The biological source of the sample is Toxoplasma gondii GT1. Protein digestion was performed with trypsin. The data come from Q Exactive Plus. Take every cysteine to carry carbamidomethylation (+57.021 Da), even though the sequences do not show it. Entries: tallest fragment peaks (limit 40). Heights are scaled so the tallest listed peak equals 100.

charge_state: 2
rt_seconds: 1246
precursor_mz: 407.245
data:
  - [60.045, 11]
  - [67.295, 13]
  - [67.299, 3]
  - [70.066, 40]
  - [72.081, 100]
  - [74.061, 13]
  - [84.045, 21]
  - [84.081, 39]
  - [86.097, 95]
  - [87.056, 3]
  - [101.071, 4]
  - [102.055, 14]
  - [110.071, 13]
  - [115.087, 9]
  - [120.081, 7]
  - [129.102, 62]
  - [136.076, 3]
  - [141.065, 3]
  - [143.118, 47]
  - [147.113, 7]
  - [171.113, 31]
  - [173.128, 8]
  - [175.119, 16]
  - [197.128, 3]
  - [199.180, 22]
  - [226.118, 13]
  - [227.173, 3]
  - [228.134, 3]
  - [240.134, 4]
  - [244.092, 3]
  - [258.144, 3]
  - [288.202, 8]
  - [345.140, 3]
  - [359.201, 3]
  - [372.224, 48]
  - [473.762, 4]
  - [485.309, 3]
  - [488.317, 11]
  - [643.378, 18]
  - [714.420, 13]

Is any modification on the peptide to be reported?
Negative.

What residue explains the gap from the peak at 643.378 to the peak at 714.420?
gap=71.042; residue=alanine (A); residue mass=71.037

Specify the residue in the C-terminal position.
K, that is, lysine.

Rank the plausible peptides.
VAASLPQK, 99%

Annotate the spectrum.
60.05 is imm(S), 70.07 is imm(P), 72.08 is imm(V), 84.05 is imm(Q-17), 84.08 is imm(K-17), 86.10 is imm(L/I), 101.07 is imm(Q), 129.10 is y1-18, 143.12 is a2, 147.11 is y1, 171.11 is b2, 226.12 is internal PQ, 258.14 is y2-17, 372.22 is y3, 485.31 is y4, 643.38 is y6, 714.42 is y7

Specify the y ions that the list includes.
y1, y3, y4, y6 and y7.

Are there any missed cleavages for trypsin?
Missed cleavages: none.

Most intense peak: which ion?
At m/z 72.081: imm(V), corresponding to the immonium ion of valine.

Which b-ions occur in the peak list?
b2.